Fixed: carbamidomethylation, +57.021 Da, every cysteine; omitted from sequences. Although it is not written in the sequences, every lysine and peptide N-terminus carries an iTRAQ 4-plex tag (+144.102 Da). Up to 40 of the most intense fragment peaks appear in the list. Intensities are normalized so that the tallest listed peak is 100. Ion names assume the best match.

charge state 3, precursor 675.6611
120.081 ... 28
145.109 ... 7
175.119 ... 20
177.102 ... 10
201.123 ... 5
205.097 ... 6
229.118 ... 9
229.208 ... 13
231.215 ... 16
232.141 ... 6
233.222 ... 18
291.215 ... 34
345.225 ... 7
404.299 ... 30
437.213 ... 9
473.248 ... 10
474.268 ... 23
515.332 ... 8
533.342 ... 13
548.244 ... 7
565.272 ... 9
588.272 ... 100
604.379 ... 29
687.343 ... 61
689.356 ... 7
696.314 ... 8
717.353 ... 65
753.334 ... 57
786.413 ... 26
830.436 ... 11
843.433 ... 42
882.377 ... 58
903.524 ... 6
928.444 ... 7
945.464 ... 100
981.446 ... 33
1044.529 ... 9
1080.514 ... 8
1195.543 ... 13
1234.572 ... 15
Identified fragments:
- immonium F, 120.081
- intact tag, 145.109
- y1, 175.119
- LD-CO internal, 201.123
- LD internal, 229.118
- b1, 232.141
- b2, 345.225
- y3, 437.213
- b3, 474.268
- y4-NH3, 548.244
- y4, 565.272
- a5, 689.356
- y5, 696.314
- b5, 717.353
- y6, 753.334
- b6, 830.436
- y7, 882.377
- b7-NH3, 928.444
- b7, 945.464
- y8, 981.446
- b8, 1044.529
- y9, 1080.514
- y10, 1195.543
Peptide matches:
1. SLENELDVVEGMQFDR | 0.99
Chemical formula: C83[13C]3H137N22[15N]O31S
Calculated mass: 2023.9643 Da
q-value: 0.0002
Looks chimeric with: EAGADVVGFEDLAAEIK (3+, m/z 674.69): y1 291.215, y2 404.299, b4 473.248, y3 533.342, b5 588.272, y4 604.379, b6 687.343, b7 786.413, b8 843.433, y7 903.524, b11 1234.572

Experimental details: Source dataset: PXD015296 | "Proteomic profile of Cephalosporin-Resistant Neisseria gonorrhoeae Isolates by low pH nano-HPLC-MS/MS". In terms of species, the sample is from Neisseria gonorrhoeae. Enzymatic digestion was performed using trypsin. Run on Q Exactive.